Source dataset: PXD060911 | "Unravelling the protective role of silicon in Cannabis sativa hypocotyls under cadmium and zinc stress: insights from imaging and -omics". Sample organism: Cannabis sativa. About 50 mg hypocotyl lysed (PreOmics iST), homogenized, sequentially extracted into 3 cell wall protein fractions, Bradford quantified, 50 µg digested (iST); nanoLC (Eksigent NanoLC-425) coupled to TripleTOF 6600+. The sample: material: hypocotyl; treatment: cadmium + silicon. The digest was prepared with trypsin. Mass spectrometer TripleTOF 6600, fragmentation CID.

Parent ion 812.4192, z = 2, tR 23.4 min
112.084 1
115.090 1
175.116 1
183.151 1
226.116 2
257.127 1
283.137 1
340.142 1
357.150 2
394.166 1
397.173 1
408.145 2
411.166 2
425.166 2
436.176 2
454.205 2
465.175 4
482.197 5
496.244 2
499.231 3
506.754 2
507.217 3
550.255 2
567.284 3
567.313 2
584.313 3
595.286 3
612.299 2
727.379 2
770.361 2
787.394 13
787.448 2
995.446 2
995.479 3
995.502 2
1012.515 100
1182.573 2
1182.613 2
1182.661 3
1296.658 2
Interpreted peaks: 175.12 is y1+, 787.39 is y7+, 1012.52 is y9+, 506.75 is y9++, 1182.61 is y11+, 1296.66 is y12+, 499.23 is b6+, 612.30 is b7+, 770.36 is y7-NH3+, 995.48 is y9-NH3+, 425.17 is b5-NH3+, 482.20 is b6-NH3+, 595.29 is b7-NH3+, 584.31 is a7+, 226.12 is internal PQ, 357.15 is internal ANNG, 112.08 is Imm-R-NH3
Candidate: AAANNGIPQPSSNLNR
Probability: 90%
PTMs: none
Formula: C66H110N24O24
Mass error: +7.0 ppm
Backbone bonds with an ion: 6 of 15
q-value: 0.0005
Source protein: Peroxidase (LOC115702218, A0A803QSK5)
Neutral mass: 1622.824 Da
Order not fixed by the main ion series: A1-N4, P8-Q9, P10-N15